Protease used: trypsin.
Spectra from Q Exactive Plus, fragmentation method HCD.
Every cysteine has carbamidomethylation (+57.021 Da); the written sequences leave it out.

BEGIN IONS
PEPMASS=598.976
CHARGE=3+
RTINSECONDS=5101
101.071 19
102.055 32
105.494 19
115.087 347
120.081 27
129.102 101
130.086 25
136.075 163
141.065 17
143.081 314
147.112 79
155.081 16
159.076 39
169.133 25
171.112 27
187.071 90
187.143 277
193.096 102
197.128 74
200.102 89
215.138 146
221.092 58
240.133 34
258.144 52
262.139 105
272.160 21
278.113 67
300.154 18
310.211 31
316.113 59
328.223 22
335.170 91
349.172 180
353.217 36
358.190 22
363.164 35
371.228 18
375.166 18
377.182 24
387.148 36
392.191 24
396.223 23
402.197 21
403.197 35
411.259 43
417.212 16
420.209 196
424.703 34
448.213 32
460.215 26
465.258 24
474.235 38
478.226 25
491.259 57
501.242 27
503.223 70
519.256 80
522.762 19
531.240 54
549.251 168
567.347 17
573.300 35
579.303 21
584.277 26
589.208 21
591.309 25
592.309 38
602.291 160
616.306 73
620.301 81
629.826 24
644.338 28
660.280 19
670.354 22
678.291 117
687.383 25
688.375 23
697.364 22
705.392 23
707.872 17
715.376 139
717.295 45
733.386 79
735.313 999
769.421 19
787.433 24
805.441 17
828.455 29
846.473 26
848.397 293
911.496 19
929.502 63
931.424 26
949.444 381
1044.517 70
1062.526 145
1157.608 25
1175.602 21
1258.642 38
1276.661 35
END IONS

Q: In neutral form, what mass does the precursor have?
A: Evaluating 3 × (m/z − 1.00728) gives 1793.906 Da.

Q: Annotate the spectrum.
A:
y1: 147.11
y2: 262.14
y3: 349.17
y4: 420.21
y5: 549.25
y6: 678.29
y7: 735.31
y8: 848.40
y8 2+: 424.70
y9: 949.44
y10: 1062.53
y11: 1175.60
y12: 1276.66
b2: 143.08
b3: 200.10
b4: 363.16
b6: 519.26
b7: 620.30
b8: 733.39
b9: 846.47
y1-H2O: 129.10
y1-NH3: 130.09
y4-H2O: 402.20
y5-H2O: 531.24
y6-H2O: 660.28
y7-H2O: 717.30
y9-H2O: 931.42
y10-H2O: 1044.52
y10-H2O 2+: 522.76
y11-H2O: 1157.61
y11-H2O 2+: 579.30
y12-H2O: 1258.64
y12-H2O 2+: 629.83
y14-H2O 2+: 707.87
b6-H2O: 501.24
b7-H2O: 602.29
b8-H2O: 715.38
b9-H2O: 828.46
b10-H2O: 929.50
a2: 115.09
a4: 335.17
a6: 491.26
a7: 592.31
a8: 705.39
int(AS-H2O): 141.07
int(AS): 159.08
int(LG): 171.11
int(GE): 187.07
int(TI-CO): 187.14
int(GY-CO): 193.10
int(TI-H2O): 197.13
int(TI): 215.14
int(GY): 221.09
int(GVT-H2O): 240.13
int(GVT): 258.14
int(TLG): 272.16
int(GYG): 278.11
int(LGE): 300.15
int(TIL-H2O): 310.21
int(GEE): 316.11
int(TIL): 328.22
int(GVTI): 371.23
int(GYGV): 377.18
int(GEEA): 387.15
imm(E): 102.06
imm(Y): 136.08

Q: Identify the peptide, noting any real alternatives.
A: AAGYGVTILTLGEEASDK 99%

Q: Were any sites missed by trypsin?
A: No missed cleavages.